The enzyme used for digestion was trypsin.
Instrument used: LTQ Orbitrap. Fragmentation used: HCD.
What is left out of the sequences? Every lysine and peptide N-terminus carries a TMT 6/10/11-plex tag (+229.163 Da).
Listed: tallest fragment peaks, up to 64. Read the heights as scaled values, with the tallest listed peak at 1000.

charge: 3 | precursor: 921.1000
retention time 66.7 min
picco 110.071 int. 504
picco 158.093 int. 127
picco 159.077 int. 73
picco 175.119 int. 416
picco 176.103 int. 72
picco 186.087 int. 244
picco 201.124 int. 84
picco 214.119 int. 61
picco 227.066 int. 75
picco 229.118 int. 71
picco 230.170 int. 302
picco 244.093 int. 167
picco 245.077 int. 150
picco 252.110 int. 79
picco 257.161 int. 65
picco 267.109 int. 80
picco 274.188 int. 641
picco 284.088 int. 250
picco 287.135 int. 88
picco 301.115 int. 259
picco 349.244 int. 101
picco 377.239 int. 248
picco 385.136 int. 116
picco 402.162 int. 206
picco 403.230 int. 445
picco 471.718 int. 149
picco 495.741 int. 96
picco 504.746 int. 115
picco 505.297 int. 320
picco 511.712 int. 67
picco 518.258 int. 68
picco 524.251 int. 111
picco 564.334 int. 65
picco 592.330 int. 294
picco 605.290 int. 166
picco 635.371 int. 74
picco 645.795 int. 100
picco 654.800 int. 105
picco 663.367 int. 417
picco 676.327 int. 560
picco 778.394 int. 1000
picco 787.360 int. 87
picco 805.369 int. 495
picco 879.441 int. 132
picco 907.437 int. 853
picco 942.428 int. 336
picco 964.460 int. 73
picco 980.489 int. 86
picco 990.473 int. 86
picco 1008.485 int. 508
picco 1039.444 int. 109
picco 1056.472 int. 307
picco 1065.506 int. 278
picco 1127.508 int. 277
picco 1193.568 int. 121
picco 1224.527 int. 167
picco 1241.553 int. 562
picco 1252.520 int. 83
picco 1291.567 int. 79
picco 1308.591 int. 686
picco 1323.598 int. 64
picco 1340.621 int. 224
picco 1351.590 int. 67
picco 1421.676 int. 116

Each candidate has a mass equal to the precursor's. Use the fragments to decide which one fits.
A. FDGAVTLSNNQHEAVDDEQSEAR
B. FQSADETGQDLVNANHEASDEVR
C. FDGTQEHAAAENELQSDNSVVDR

Which one? B, FQSADETGQDLVNANHEASDEVR. Tally of matched b and y ions: 3 for A, 24 for B and 5 for C.

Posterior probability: 0.99
Assigned peaks:
110.071: H immonium
158.093: y1-NH3
159.077: int. SA
175.119: y1
186.087: int. GQ
201.124: int. DL-CO
214.119: int. VN
227.066: int. DE-H2O
229.118: int. DL
230.170: intact tag
244.093: int. QD
245.077: int. DE
252.110: int. NH
257.161: y2-NH3
267.109: int. HE
274.188: y2
287.135: int. QSA
301.115: int. GQD
349.244: a1
377.239: b1
402.162: int. QSAD
403.230: y3
471.718: y8(2+)
505.297: b2
518.258: y4
564.334: a3
592.330: b3
605.290: y5
635.371: a4
663.367: b4
676.327: y6
778.394: b5
787.360: y7-H2O
805.369: y7
879.441: a6
907.437: b6
942.428: y8
980.489: a7
990.473: b7-H2O
1008.485: b7
1039.444: y9-NH3
1056.472: y9
1065.506: b8
1127.508: y10
1193.568: b9
1224.527: y11-NH3
1241.553: y11
1291.567: b10-NH3
1308.591: b10
1323.598: y12-NH3
1340.621: y12
1421.676: b11